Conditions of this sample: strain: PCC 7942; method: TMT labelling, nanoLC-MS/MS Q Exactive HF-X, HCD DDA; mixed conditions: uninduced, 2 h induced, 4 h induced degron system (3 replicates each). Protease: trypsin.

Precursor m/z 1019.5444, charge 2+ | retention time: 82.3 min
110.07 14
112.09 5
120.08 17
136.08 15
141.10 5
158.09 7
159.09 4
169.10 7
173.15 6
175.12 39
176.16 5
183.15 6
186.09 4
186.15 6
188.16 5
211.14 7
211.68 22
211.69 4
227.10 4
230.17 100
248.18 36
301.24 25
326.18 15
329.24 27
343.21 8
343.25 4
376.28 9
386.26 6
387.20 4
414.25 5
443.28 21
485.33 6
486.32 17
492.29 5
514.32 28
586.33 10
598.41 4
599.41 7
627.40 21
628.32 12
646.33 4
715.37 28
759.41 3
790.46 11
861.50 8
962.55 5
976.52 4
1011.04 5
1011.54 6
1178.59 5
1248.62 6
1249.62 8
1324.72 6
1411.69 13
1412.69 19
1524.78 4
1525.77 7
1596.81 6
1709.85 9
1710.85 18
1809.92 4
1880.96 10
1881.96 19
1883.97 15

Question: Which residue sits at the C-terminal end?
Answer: Arginine [R].

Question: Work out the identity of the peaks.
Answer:
112.09 imm. R-NH3
120.08 imm. F
136.08 imm. Y
141.10 internal AP-CO
158.09 y1-NH3+
169.10 internal AP
175.12 y1+
186.09 internal NA
230.17 tag ion
301.24 a1+
326.18 y3-NH3+
329.24 b1+
343.21 y3+
414.25 y4+
443.28 b2+
486.32 a3+
514.32 b3+
586.33 y6+
599.41 a4+
627.40 b4+
715.37 y7+
790.46 b5+
861.50 b6+
962.55 b7+
1011.04 parent-NH3++
1011.54 parent-NH3++ M+1
1248.62 y12+
1249.62 y12+ M+1
1411.69 y13+
1412.69 y13+ M+1
1524.78 y14+
1525.77 y14+ M+1
1709.85 y16+
1710.85 y16+ M+1

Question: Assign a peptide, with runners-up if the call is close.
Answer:
1. (tmt)-VNAIYATVFDEATAPAR 99%

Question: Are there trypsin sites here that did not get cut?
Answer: None present.